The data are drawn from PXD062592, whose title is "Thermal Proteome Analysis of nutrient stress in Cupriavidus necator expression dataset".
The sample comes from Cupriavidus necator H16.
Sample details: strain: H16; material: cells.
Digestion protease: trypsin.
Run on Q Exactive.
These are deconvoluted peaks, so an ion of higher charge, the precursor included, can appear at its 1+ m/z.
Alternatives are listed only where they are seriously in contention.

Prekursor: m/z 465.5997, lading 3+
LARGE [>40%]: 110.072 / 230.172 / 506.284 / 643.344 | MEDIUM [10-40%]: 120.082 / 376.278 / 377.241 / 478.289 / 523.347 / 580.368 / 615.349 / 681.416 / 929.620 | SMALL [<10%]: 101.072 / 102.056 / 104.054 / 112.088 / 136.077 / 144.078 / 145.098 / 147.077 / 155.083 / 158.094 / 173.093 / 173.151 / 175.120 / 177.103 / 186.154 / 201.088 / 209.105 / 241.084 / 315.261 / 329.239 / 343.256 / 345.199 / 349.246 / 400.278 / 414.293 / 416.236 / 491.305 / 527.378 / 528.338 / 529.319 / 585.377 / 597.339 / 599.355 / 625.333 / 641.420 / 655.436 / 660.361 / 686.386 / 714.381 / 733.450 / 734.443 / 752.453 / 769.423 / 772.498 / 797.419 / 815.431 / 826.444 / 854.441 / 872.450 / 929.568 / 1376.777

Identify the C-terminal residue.
Lysine (K)

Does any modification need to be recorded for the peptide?
Yes; a TMT 6/10/11-plex tag on the N-terminus and a TMT 6/10/11-plex tag on K8.

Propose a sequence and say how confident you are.
[TMT6plex]-FEHATGFK[TMT6plex]
Confidence: 0.99

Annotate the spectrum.
m/z 102.056: Imm-E
m/z 110.072: Imm-H
m/z 120.082: Imm-F
m/z 145.098: AT-CO internal
m/z 155.083: AT-H2O internal
m/z 173.093: AT internal
m/z 209.105: HA internal
m/z 230.172: cleaved tag
m/z 349.246: a1
m/z 376.278: y1
m/z 377.241: b1
m/z 478.289: a2
m/z 506.284: b2
m/z 523.347: y2
m/z 580.368: y3
m/z 615.349: a3
m/z 625.333: b3-H2O
m/z 643.344: b3
m/z 681.416: y4
m/z 686.386: a4
m/z 714.381: b4
m/z 734.443: y5-H2O
m/z 752.453: y5
m/z 797.419: b5-H2O
m/z 815.431: b5
m/z 854.441: b6-H2O
m/z 872.450: b6